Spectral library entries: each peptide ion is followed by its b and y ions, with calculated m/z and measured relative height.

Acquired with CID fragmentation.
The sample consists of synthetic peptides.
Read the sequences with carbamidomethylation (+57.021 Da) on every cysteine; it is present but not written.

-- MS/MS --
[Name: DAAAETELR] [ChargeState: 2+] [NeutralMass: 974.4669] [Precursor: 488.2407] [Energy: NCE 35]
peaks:
175.119 [5] y(1)
187.071 [33] b(2)
258.108 [62] b(3)
288.203 [23] y(2)
324.172 [1] y(5)(2+)
329.146 [46] b(4)
359.690 [2] y(6)(2+)
395.209 [34] y(7)(2+)
417.246 [17] y(3)
430.727 [4] y(8)(2+)
458.188 [34] b(5)
518.293 [58] y(4)
559.236 [11] b(6)
647.336 [90] y(5)
688.278 [9] b(7)
718.373 [100] y(6)
789.410 [59] y(7)
801.362 [9] b(8)
860.447 [1] y(8)

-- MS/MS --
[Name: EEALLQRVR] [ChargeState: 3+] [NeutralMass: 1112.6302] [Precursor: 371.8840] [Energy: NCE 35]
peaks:
175.119 [1] y(1)
215.648 [2] y(3)(2+)
259.092 [1] b(2)
274.187 [1] y(2)
279.677 [15] y(4)(2+)
330.130 [1] b(3)
336.219 [100] y(5)(2+)
392.761 [17] y(6)(2+)
428.280 [19] y(7)(2+)
430.288 [1] y(3)
443.214 [1] b(4)
470.267 [1] b(8)(2+)
556.298 [1] b(5)
558.347 [1] y(4)
840.457 [1] b(7)
855.552 [1] y(7)

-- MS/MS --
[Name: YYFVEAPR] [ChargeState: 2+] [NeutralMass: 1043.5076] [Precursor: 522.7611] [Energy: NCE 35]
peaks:
175.119 [1] y(1)
272.172 [6] y(2)
286.164 [1] y(5)(2+)
327.134 [36] b(2)
343.209 [14] y(3)
359.698 [4] y(6)(2+)
441.229 [1] y(7)(2+)
472.251 [31] y(4)
474.202 [21] b(3)
571.320 [29] y(5)
573.271 [11] b(4)
702.313 [8] b(5)
718.388 [100] y(6)
773.350 [4] b(6)
870.403 [1] b(7)
881.452 [2] y(7)

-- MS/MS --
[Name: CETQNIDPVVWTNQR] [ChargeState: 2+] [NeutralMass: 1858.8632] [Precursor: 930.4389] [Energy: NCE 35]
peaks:
290.081 [1] b(2)
303.178 [4] y(2)
391.128 [3] b(3)
417.220 [9] y(3)
500.272 [2] y(8)(2+)
518.268 [31] y(4)
519.187 [5] b(4)
633.230 [3] b(5)
671.349 [4] y(11)(2+)
704.347 [100] y(5)
735.378 [3] y(12)(2+)
746.314 [33] b(6)
785.902 [9] y(13)(2+)
803.416 [39] y(6)
850.424 [1] y(14)(2+)
861.341 [39] b(7)
902.484 [7] y(7)
958.393 [1] b(8)
999.537 [65] y(8)
1057.462 [21] b(9)
1114.564 [76] y(9)
1156.530 [53] b(10)
1227.648 [11] y(10)
1341.691 [10] y(11)
1342.610 [26] b(11)
1443.657 [9] b(12)
1469.750 [2] y(12)
1557.700 [3] b(13)
1570.797 [1] y(13)
1685.759 [2] b(14)

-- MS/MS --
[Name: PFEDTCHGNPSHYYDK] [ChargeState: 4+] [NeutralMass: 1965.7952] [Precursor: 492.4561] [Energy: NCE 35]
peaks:
147.113 [4] y(1)
213.105 [1] y(3)(2+)
242.447 [1] y(5)(3+)
245.128 [19] b(2)
262.140 [4] y(2)
271.457 [1] y(6)(3+)
303.808 [1] y(7)(3+)
341.823 [1] y(8)(3+)
363.166 [17] y(5)(2+)
374.171 [6] b(3)
406.516 [14] y(10)(3+)
406.682 [14] y(6)(2+)
425.203 [13] y(3)
444.171 [9] b(7)(2+)
455.209 [20] y(7)(2+)
459.860 [5] y(11)(3+)
460.519 [24] b(12)(3+)
472.682 [9] b(8)(2+)
489.198 [1] b(4)
512.230 [2] y(8)(2+)
514.874 [6] b(13)(3+)
529.703 [24] b(9)(2+)
531.884 [10] y(13)(3+)
540.741 [15] y(9)(2+)
569.228 [72] b(14)(3+)
574.899 [34] y(14)(3+)
578.230 [2] b(10)(2+)
588.266 [27] y(4)
590.246 [5] b(5)
607.570 [100] b(15)(3+)
609.270 [39] y(10)(2+)
621.746 [8] b(11)(2+)
623.921 [32] y(15)(3+)
689.286 [10] y(11)(2+)
690.275 [12] b(12)(2+)
725.325 [15] y(5)
739.810 [7] y(12)(2+)
750.276 [2] b(6)
771.807 [2] b(13)(2+)
797.323 [25] y(13)(2+)
812.357 [2] y(6)
861.844 [6] y(14)(2+)
887.335 [1] b(7)
909.410 [4] y(7)
935.378 [1] y(15)(2+)
944.357 [1] b(8)
1023.453 [1] y(8)
1058.400 [2] b(9)
1080.474 [1] y(9)
1242.484 [1] b(11)

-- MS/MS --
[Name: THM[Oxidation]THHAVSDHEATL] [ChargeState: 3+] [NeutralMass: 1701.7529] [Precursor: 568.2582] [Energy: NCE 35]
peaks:
233.150 [24] y(2)
239.114 [28] b(2)
304.187 [4] y(3)
312.632 [2] b(5)(2+)
343.161 [1] y(6)(2+)
381.161 [42] b(6)(2+)
386.149 [7] b(3)
416.680 [58] b(7)(2+)
433.229 [5] y(4)
436.211 [1] y(8)(2+)
466.214 [35] b(8)(2+)
487.197 [3] b(4)
509.730 [58] b(9)(2+)
540.259 [60] y(10)(2+)
567.243 [1] b(10)(2+)
570.288 [1] y(5)
608.789 [5] y(11)(2+)
624.256 [22] b(5)
635.773 [38] b(11)(2+)
659.313 [18] y(12)(2+)
685.315 [5] y(6)
700.294 [85] b(12)(2+)
732.830 [100] y(13)(2+)
735.813 [99] b(13)(2+)
761.315 [4] b(6)
772.347 [19] y(7)
786.336 [36] b(14)(2+)
801.360 [3] y(14)(2+)
832.352 [2] b(7)
871.416 [33] y(8)
931.420 [4] b(8)
942.453 [22] y(9)
1018.452 [1] b(9)
1079.512 [1] y(10)
1133.479 [6] b(10)
1270.538 [1] b(11)
1317.618 [1] y(12)

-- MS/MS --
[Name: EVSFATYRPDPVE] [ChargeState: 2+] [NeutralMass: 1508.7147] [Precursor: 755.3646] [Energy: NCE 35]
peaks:
229.118 [2] b(2)
247.129 [1] y(2)
316.150 [3] b(3)
344.182 [28] y(3)
438.217 [1] y(7)(2+)
459.209 [2] y(4)
463.219 [5] b(4)
524.259 [2] y(9)(2+)
526.264 [1] b(9)(2+)
534.256 [14] b(5)
556.261 [85] y(5)
583.777 [1] b(10)(2+)
597.793 [4] y(10)(2+)
632.304 [28] b(11)(2+)
635.304 [9] b(6)
641.309 [30] y(11)(2+)
681.838 [46] b(12)(2+)
690.843 [2] y(12)(2+)
712.362 [67] y(6)
798.367 [8] b(7)
875.426 [67] y(7)
954.468 [100] b(8)
976.473 [94] y(8)
1047.510 [57] y(9)
1051.521 [2] b(9)
1166.548 [32] b(10)
1194.579 [14] y(10)
1263.600 [5] b(11)
1281.611 [23] y(11)
1362.669 [4] b(12)
1380.679 [1] y(12)